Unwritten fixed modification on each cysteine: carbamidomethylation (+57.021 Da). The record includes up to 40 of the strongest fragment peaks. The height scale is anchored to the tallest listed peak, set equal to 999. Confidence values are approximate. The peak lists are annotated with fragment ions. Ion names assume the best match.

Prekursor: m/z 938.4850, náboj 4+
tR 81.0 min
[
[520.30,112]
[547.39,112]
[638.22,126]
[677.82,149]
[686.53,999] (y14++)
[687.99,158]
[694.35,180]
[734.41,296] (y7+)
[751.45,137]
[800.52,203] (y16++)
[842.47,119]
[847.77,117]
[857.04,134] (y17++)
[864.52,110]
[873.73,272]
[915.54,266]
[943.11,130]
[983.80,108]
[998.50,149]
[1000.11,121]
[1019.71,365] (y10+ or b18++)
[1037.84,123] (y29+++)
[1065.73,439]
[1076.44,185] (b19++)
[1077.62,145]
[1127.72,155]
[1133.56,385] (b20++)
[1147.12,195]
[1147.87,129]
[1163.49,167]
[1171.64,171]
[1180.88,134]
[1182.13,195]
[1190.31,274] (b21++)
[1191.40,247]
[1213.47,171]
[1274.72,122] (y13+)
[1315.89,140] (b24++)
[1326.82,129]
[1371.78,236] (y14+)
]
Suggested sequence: ALTQLLADVHWGDLDYLLLDLPPGTGDIAMSLGQK with an M+1 precursor (confidence 60%); alternatively ALTQ[Deamidated]LLADVHWGDLDYLLLDLPPGTGDIAMSLGQK (confidence 20%)
Deamidation and a 13C precursor both add about 1 Da.

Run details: Sample source (organism): Cutibacterium granulosum DSM 20700. Digestion of the proteins employed trypsin. Note that the data were acquired on Orbitrap Fusion Lumos with CID fragmentation. Fragments were measured at unit resolution, so match them within 0.5 m/z.